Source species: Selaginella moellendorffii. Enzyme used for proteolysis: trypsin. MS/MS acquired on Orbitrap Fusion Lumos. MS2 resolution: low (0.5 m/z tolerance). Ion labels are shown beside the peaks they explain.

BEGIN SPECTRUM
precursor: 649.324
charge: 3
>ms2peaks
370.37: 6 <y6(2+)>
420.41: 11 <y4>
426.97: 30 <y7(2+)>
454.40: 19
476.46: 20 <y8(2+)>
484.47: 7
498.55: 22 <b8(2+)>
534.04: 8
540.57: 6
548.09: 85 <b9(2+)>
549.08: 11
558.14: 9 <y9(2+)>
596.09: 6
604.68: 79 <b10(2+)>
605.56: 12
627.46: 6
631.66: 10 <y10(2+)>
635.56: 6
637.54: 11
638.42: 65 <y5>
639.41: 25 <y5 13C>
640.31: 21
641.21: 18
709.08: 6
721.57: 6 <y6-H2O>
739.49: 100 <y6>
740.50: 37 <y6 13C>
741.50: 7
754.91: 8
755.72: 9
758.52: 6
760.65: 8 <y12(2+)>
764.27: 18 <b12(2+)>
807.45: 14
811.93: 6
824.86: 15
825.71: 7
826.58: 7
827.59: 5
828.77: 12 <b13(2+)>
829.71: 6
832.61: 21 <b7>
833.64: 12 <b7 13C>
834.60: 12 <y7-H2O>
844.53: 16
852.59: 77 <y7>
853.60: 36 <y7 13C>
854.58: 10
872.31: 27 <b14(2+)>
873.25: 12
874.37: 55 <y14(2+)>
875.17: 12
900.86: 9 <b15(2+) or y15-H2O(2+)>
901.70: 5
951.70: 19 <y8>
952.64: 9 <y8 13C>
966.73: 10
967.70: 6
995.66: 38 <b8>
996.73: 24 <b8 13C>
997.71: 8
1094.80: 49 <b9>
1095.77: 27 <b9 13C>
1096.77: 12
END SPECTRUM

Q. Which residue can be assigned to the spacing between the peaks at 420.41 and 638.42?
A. A difference of 218.01 is observed; it matches tryptophan (W) with dioxidation, residue mass 218.07.

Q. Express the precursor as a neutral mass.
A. 1944.950 Da. Working: subtract the proton mass 1.00728 from the m/z, then multiply by 3.

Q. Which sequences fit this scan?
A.
* KAQVEEFYVITW(diox)ESGK, probability 90%

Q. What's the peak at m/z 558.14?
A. You are looking at y9(2+) at m/z 558.14, which corresponds to the last 9 residues (YVITWESGK), charge 2+.

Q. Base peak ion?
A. mz=739.49; ion=y6; description=the last 6 residues (TWESGK), charge 1+